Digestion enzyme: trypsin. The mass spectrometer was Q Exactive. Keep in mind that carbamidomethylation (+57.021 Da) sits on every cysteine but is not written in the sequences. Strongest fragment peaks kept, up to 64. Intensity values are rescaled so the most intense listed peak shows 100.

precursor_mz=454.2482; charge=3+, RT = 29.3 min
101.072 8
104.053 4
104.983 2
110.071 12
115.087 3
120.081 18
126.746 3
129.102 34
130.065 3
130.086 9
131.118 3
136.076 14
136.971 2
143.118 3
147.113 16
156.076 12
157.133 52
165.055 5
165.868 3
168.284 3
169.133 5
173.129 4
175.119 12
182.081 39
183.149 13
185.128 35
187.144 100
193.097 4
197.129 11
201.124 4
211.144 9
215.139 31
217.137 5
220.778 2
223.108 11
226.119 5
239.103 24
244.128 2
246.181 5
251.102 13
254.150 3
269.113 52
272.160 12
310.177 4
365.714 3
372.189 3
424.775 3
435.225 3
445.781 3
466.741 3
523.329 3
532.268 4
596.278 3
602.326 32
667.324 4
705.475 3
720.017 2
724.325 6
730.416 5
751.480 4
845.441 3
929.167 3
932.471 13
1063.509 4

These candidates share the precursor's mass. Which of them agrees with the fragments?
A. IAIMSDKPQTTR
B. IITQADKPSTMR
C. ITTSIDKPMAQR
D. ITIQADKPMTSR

Best fit: A

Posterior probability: 0.99
Peak annotations:
175.119	y1 +R
602.326	y5
730.416	y6 +K
365.714	y6^2+
845.441	y7 +D
932.471	y8 +S
466.741	y8^2+
1063.509	y9 +M
532.268	y9^2+
185.128	b2 +IA
157.133	a2
101.072	Imm-Q
104.053	Imm-M